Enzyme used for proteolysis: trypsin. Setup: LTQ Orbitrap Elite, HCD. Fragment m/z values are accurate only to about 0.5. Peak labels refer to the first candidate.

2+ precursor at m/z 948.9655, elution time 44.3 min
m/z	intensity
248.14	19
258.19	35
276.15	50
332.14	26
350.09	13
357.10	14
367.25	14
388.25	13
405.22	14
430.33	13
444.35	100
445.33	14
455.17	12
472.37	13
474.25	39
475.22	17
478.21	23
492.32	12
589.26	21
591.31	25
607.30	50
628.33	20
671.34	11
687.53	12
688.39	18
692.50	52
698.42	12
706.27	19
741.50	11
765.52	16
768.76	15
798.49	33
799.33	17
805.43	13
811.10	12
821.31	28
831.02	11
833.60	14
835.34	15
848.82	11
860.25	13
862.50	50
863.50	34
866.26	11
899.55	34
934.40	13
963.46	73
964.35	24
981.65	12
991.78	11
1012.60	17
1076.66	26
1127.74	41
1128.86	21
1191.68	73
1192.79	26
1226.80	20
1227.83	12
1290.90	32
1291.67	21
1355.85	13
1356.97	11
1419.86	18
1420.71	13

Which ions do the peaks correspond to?
248.14: y2 +TK
444.35: y4 +PV
591.31: y5 +M(+15.99)
692.50: y6 +T
805.43: y7 +I
862.50: y8 +G
963.46: y9 +T
1076.66: y10 +I
1191.68: y11 +D
1290.90: y12 +V
1419.86: y13 +E
350.09: b3 +DSF
478.21: b4 +Q
607.30: b5 +E
706.27: b6 +V
821.31: b7 +D
934.40: b8 +I
332.14: b3-H2O
589.26: b5-H2O
688.39: b6-H2O
445.33: y4 isotope
863.50: y8 isotope
964.35: y9 isotope
1192.79: y11 isotope
1420.71: y13 isotope

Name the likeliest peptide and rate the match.
DSFQEVDITGITM(+15.99)PVTK (confident)